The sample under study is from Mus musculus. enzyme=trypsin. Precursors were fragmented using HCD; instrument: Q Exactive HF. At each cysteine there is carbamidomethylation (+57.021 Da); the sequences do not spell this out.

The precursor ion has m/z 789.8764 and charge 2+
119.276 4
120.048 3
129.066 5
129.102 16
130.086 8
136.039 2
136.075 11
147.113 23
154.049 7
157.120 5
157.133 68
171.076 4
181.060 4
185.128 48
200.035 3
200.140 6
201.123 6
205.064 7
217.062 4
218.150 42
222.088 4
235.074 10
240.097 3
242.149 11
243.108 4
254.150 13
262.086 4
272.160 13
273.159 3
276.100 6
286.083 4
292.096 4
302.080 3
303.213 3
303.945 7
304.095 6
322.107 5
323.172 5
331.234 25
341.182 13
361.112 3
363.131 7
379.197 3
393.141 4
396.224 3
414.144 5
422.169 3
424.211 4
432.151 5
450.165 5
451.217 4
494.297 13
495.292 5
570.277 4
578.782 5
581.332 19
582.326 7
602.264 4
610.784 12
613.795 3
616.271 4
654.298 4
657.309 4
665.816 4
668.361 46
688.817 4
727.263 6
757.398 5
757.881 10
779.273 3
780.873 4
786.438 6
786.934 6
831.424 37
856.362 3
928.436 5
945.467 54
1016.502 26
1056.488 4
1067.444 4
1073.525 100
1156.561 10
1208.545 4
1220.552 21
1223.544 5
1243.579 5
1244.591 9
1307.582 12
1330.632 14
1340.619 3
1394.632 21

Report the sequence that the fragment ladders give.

The precursor appears at m/z 789.8764 with charge 2+; its neutral mass is 1577.738 Da.

y ions, from the C-terminus, starting at water plus a proton (19.018):
y1 147.113: +128.095 = K
y2 218.150: +71.037 = A
y3 331.234: +113.084 = L/I
y4 494.297: +163.063 = Y
y5 581.332: +87.035 = S
y6 668.361: +87.029 = S
y7 831.424: +163.063 = Y
y8 945.467: +114.043 = N
y9 1016.502: +71.035 = A
y10 1073.525: +57.023 = G
y11 1220.552: +147.027 = M(+15.99)
y12 1307.582: +87.030 = S
y13 1394.632: +87.050 = S
What remains between the final y ion and the whole peptide (MH+)? 184.11 = tentatively A + L/I, order unknown

b fragments, read from the N-terminus, starting with one proton (1.007):
b2 185.128: +184.121 = tentatively A + L/I, order unknown
b3 272.160: +87.032 = S

Partial sequence: (184.121 Da)SSM(ox)GANYSSYLAK. L = Leu or Ile.

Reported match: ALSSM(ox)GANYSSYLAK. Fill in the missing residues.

The gap of 184.121 is AL, calculated 184.121.
Total: 1577.740 Da calculated, 1577.738 Da from the precursor.

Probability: 0.99
Marked peaks: 147.113 (y1+); 218.150 (y2+); 331.234 (y3+); 494.297 (y4+); 581.332 (y5+); 668.361 (y6+); 831.424 (y7+); 945.467 (y8+); 1016.502 (y9+); 1073.525 (y10+); 1220.552 (y11+); 610.784 (y11++); 1307.582 (y12+); 654.298 (y12++); 1394.632 (y13+); 185.128 (b2+); 272.160 (b3+); 129.102 (y1-H2O+); 130.086 (y1-NH3+); 200.140 (y2-H2O+); 201.123 (y2-NH3+); 928.436 (y8-NH3+); 1156.561 (y11-CH4SO+); 578.782 (y11-CH4SO++); 602.264 (y11-NH3++); 1330.632 (y13-CH4SO+); 688.817 (y13-H2O++); 254.150 (b3-H2O+); 341.182 (b4-H2O+); 616.271 (b7-H2O+); 1067.444 (b11-H2O+); 157.133 (a2+); 757.881 (p-CH4SO++); 780.873 (p-H2O++); 129.066 (internal GA); 205.064 (internal M(ox)G); 217.062 (internal SM(ox)-H2O); 235.074 (internal SM(ox)); 243.108 (internal GAN); 276.100 (internal M(ox)GA); 292.096 (internal SM(ox)G); 304.095 (internal SSM(ox)-H2O); 322.107 (internal SSM(ox)); 363.131 (internal SM(ox)GA); 451.217 (internal SSYL); 136.075 (immonium Y)